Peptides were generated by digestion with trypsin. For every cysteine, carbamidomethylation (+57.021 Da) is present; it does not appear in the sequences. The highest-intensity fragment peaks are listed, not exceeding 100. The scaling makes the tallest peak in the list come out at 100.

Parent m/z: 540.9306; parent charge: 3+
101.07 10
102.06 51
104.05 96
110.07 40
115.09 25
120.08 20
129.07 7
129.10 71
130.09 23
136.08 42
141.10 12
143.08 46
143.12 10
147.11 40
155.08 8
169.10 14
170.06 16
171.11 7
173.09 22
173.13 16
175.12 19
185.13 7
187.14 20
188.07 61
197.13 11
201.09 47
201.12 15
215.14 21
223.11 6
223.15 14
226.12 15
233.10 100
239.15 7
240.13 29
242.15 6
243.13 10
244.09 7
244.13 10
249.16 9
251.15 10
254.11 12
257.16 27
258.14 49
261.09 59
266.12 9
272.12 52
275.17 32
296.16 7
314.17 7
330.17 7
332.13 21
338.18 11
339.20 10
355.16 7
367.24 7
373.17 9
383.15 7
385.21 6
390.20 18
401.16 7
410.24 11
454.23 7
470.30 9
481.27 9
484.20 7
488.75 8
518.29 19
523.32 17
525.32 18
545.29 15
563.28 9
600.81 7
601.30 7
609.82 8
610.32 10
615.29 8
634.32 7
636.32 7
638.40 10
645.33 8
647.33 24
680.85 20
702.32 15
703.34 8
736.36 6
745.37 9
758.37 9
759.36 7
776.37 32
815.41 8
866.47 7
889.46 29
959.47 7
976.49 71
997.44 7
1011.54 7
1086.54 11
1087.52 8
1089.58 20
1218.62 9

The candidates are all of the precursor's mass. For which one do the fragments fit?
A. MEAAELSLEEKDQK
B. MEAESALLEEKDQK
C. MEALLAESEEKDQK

Answer: A, MEAAELSLEEKDQK. b and y ions matched: 18 for A, 12 for B and 12 for C.

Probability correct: 0.99
Peaks accounted for: 101.07 imm Q | 102.06 imm E | 104.05 imm M | 115.09 AA-CO internal | 129.10 y1-H2O | 130.09 y1-NH3 | 143.08 AA internal | 147.11 y1 | 173.09 EA-CO internal | 173.13 LS-CO internal | 201.09 EA internal | 201.12 LS internal | 215.14 EL-CO internal | 233.10 a2 | 243.13 EL internal | 244.09 DQ internal | 244.13 KD internal | 254.11 EAA-H2O internal | 257.16 y2-H2O | 258.14 y2-NH3 | 261.09 b2 | 272.12 EAA internal | 275.17 y2 | 296.16 AEL-H2O internal | 314.17 AEL internal | 330.17 ELS internal | 332.13 b3 | 373.17 y3-NH3 | 385.21 AAEL internal | 390.20 y3 | 401.16 EAAE internal | 488.75 y8++ | 518.29 y4 | 545.29 y9++ | 600.81 y10-H2O++ | 601.30 y10-NH3++ | 609.82 y10++ | 610.32 y10++ isotope | 645.33 y11++ | 647.33 y5 | 680.85 y12++ | 736.36 y13-H2O++ | 745.37 y13++ | 758.37 y6-H2O | 759.36 y6-NH3 | 776.37 y6 | 889.46 y7 | 959.47 y8-NH3 | 976.49 y8 | 1089.58 y9 | 1218.62 y10